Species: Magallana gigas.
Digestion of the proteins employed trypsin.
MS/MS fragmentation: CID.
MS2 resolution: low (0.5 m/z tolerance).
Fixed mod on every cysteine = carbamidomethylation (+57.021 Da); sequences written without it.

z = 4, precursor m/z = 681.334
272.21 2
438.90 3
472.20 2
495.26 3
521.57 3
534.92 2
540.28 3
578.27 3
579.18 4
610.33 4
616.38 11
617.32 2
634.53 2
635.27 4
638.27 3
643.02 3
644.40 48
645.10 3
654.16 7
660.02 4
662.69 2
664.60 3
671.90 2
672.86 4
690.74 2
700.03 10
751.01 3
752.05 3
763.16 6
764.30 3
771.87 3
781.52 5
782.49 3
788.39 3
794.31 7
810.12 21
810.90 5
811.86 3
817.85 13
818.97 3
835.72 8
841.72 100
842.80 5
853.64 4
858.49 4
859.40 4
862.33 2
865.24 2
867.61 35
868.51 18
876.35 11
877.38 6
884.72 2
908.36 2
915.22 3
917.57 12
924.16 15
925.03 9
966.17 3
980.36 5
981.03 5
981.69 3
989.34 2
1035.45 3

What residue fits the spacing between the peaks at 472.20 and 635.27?
Spacing 163.07 -> tyrosine (Y), residue mass 163.06.

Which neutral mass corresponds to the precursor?
2721.307 Da, from (m/z − 1.00728) × 4.

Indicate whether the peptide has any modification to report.
No, nothing to report.

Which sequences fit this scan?
AEAAEYQIIDGYDENNMPIKRPGK - 99%

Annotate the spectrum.
- 272.21: b3
- 472.20: b5
- 616.38: y16+++
- 635.27: b6
- 700.03: y12++
- 781.52: y13++
- 810.12: y14++
- 817.85: y21+++
- 841.72: b15++ or y22+++
- 867.61: y15++
- 876.35: b8
- 877.38: b8 13C
- 924.16: y16++

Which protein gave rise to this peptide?
Cytochrome c1, heme protein, mitochondrial (CGI_10007734, K1QDZ5), residues 148 to 171 (shared; other genes: 2).